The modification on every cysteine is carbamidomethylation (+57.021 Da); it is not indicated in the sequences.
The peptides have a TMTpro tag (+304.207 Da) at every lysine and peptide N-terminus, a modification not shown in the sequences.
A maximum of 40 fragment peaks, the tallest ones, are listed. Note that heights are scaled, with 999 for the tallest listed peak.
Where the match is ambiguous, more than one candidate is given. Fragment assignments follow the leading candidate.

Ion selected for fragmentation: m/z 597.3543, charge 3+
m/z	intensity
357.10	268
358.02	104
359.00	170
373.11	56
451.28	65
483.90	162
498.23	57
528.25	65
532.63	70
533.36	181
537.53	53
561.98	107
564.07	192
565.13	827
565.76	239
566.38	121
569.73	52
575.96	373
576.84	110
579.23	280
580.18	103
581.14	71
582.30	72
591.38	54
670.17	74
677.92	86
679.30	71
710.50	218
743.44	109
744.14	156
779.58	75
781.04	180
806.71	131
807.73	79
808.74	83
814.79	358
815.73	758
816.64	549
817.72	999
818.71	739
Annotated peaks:
mz,ion
451.28,y(1) +K
Candidate: EKEQSEK
Est. probability: 90%
Modified residues: only the fixed ones | Formula: C59[13C]21H135N13[15N]6O25 | Calculated mass: 1789.0403 Da | Share of listed intensity explained: 1% | Cleavages seen: 1 of 6 | Precursor neutral mass: 1789.041 Da

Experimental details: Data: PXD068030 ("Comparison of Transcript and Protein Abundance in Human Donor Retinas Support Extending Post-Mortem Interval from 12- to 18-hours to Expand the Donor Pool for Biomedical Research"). The sample was obtained from Homo sapiens. Conditions of this sample: material: retina (macular punch inferior to fovea); mixed in multiplex: post-mortem interval 12 h and 18 h, 7 donors; fraction: high pH fraction 26% acetonitrile. Proteins were subjected to digestion with trypsin. The instrument was Orbitrap Eclipse, and the fragmentation method was CID. Expect fragment mass errors of up to 0.5 m/z.